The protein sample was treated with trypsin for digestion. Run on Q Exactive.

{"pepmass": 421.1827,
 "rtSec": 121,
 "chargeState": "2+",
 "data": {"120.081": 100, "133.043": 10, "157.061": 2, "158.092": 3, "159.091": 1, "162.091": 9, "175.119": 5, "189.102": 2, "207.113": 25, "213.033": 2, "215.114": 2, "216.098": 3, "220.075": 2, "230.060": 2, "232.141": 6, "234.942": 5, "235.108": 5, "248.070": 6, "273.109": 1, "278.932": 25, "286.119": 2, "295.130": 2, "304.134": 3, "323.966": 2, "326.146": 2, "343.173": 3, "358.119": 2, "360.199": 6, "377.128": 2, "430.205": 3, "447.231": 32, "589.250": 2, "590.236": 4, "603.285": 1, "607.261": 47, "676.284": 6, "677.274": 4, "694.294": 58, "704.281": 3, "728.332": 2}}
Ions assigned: y(1)+ +R at 175.119 | y(2)+ +G at 232.141 | y(3)+ +Q at 360.199 | y(4)+ +S at 447.231 | y(5)+ +C[Carbamidomethyl] at 607.261 | y(5)++ at 304.134 | y(6)+ +S at 694.294 | b(2)+ +FS at 235.108 | y(1)-NH3+ at 158.092 | y(2)-NH3+ at 215.114 | y(3)-NH3+ at 343.173 | y(4)-NH3+ at 430.205 | y(5)-H2O+ at 589.250 | y(5)-NH3+ at 590.236 | y(5)-H2O++ at 295.130 | y(6)-H2O+ at 676.284 | y(6)-NH3+ at 677.274 | b(3)-H2O+ at 377.128 | a(2)+ at 207.113 | internal-SQ at 216.098 | internal-SC[Carbamidomethyl]-CO at 220.075 | internal-SC[Carbamidomethyl]-H2O at 230.060 | internal-SC[Carbamidomethyl] at 248.070 | immonium F at 120.081 | immonium C(cam) at 133.043
Hits:
  FSC[Carbamidomethyl]SQGR, probability 99%
Mods: carbamidomethylation on C3
Chemical formula: C33H52N12O12S
Calculated monoisotopic mass: 840.3548 Da
Precursor mass error: -4.7 ppm
Share of listed intensity explained: 85%
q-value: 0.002
Neutral mass: 840.351 Da
Stretches of unproven order: none